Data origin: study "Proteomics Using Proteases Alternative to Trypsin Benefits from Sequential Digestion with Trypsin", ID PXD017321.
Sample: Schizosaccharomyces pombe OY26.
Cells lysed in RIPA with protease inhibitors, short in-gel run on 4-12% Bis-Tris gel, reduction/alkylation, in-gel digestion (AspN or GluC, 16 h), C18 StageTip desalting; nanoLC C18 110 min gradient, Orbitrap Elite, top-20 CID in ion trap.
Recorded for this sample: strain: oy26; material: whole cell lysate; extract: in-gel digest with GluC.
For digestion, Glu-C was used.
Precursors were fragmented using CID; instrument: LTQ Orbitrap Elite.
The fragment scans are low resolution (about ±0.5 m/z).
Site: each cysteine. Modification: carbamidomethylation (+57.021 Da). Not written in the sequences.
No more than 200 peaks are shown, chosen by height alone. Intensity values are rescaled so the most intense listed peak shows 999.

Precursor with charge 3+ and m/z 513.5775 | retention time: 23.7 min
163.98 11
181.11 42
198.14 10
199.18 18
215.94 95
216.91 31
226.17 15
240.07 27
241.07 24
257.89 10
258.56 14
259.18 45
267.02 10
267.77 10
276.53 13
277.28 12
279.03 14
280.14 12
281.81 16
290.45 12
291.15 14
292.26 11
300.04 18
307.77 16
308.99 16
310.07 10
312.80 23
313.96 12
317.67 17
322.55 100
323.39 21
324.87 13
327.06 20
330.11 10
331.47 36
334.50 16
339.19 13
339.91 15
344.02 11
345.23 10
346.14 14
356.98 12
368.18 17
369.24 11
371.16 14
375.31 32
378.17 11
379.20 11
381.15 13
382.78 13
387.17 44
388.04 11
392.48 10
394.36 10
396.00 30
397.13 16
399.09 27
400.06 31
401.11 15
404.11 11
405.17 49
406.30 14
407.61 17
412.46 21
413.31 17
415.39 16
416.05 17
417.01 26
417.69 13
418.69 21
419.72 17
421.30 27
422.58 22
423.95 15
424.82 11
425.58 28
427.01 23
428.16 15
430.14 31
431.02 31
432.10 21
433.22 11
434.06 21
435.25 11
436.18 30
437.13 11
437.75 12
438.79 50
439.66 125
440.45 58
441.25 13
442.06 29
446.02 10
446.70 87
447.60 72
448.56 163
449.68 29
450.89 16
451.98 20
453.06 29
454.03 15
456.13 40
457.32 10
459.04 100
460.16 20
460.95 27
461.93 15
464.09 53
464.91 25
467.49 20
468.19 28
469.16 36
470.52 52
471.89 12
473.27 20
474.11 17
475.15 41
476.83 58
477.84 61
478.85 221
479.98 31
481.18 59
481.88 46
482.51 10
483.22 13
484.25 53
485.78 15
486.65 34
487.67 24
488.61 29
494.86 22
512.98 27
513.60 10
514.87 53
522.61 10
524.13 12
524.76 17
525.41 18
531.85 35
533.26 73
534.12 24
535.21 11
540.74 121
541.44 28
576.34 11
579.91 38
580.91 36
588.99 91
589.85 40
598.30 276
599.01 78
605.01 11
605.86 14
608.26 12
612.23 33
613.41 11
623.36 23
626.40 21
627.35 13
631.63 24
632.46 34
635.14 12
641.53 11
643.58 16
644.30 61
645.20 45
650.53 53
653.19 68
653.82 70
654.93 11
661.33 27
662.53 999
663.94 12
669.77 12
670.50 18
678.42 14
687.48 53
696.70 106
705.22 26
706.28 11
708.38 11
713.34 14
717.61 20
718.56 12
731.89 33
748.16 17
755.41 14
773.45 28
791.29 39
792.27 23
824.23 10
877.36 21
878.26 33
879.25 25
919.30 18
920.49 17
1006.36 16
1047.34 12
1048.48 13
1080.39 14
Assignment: SQKDTTSEEKKEE
Conf.: 99%
Lower-ranked matches: none
Modifications: none; Elemental formula: C61H103N17O29; Calculated monoisotopic mass: 1537.7108 Da; Bonds covered: 9 of 12; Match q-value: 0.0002; Protein: La protein homolog (sla1, P87058)
Annotated peaks: 405.17: y3; 533.26: y4; 791.29: y6; 878.26: y7; 540.74: y9²⁺; 598.30: y10²⁺; 662.53: y11²⁺; 215.94: b2; 459.04: b4; 661.33: b6; 877.36: b8; 696.70: b12²⁺; 439.66: y7²⁺ or b8²⁺; 478.85: y12-H2O³⁺ or y12-NH3³⁺; 406.30: y3 M+1; 460.16: b4 M+1; 534.12: y4 M+1; 792.27: y6 M+1